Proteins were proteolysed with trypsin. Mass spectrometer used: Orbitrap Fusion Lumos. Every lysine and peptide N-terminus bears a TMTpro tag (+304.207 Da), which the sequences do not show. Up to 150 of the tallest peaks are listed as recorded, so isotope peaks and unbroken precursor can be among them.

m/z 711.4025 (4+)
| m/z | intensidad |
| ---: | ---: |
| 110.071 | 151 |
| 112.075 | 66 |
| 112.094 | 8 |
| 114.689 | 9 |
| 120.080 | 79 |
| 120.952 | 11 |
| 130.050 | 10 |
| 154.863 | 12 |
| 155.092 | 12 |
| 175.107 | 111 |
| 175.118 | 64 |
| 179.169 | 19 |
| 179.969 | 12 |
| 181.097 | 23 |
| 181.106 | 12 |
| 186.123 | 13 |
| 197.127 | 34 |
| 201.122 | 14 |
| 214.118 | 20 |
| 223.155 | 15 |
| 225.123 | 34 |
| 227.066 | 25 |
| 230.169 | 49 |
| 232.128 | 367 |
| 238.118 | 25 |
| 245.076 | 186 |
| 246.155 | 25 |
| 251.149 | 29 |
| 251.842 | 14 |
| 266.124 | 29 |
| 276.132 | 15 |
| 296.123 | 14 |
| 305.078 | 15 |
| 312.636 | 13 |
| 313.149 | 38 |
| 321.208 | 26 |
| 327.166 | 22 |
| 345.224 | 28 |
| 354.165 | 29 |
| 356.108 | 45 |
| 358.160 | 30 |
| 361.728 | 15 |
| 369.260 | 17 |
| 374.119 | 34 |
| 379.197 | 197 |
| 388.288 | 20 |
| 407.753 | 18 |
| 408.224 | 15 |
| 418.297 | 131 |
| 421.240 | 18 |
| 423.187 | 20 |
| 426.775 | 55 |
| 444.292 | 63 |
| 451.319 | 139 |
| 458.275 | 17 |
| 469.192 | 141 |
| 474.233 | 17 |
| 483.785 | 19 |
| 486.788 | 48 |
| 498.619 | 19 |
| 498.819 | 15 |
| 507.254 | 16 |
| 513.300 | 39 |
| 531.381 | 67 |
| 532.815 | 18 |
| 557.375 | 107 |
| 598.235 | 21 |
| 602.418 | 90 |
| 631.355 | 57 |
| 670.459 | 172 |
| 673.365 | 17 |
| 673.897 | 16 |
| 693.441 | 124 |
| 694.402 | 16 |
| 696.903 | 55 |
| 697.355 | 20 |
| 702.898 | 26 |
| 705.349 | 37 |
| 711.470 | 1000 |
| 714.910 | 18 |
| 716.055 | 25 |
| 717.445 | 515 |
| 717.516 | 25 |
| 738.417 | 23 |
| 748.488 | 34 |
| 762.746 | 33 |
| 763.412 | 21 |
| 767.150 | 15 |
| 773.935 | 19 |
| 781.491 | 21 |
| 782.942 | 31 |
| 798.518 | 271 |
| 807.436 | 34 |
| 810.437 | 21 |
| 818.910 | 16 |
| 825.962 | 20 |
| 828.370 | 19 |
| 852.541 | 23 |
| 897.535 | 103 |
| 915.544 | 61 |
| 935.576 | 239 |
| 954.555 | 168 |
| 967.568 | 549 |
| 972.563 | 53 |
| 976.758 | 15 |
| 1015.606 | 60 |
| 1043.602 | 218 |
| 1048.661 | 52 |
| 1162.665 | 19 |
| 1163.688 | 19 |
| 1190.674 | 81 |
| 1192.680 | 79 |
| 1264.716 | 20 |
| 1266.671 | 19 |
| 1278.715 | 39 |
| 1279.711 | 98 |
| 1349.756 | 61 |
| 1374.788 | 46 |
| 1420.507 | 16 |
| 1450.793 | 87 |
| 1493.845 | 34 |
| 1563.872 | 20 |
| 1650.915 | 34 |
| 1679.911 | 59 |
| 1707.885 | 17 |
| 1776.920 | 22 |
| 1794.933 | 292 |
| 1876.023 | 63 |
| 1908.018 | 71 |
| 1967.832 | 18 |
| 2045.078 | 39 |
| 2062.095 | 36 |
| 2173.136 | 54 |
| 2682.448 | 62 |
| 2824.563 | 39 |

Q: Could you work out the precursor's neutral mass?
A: Neutral mass = 4 × (m/z − 1.00728) = 2841.581 Da.

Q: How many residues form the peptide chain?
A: It contains 20 residues.

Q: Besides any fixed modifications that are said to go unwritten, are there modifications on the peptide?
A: Nope.

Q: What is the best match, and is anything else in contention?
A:
1) KDDPQSITADDLHQLLVVAR, probability 0.99

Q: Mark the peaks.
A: 110.071 = imm. H | 175.118 = y_1 | 201.122 = int(SI) | 223.155 = int(LH-CO) | 246.155 = y_2 | 251.149 = int(LH) | 266.124 = int(HQ) | 313.149 = int(PQS) | 345.224 = y_3 | 369.260 = b_1++ | 426.775 = b_2++ | 444.292 = y_4 | 532.815 = b_4++ | 557.375 = y_5 | 631.355 = b_6-H2O++ | 670.459 = y_6 | 696.903 = b_7++ | 738.417 = b_8-H2O++ | 762.746 = b_15+++ | 773.935 = b_9-H2O++ | 781.491 = y_7-NH3 | 782.942 = b_9++ | 798.518 = y_7 | 825.962 = y_15++ | 852.541 = b_2 | 935.576 = y_8 | 967.568 = b_3 | 1048.661 = y_9 | 1163.688 = y_10 | 1192.680 = b_5 | 1278.715 = y_11 | 1279.711 = b_6 | 1349.756 = y_12 | 1374.788 = b_7-H2O | 1450.793 = y_13 | 1493.845 = b_8 | 1563.872 = y_14 | 1650.915 = y_15 | 1679.911 = b_10 | 1776.920 = b_11-H2O | 1794.933 = b_11 | 1876.023 = y_17 | 1908.018 = b_12 | 2045.078 = b_13 | 2173.136 = b_14

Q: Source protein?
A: Mini-chromosome maintenance complex-binding protein (Mcmbp, Q8R3C0), residues 582 to 601.

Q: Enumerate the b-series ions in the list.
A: b1, b2, b3, b4, b5, b6, b7, b8, b9, b10, b11, b12, b13, b14 and b15.

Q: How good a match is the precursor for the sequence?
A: We calculate m/z 711.4034, so the error is -1.3 ppm.

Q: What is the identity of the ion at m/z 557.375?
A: The ion at m/z 557.375 is y_5, corresponding to the last 5 residues (LVVAR), charge 1+.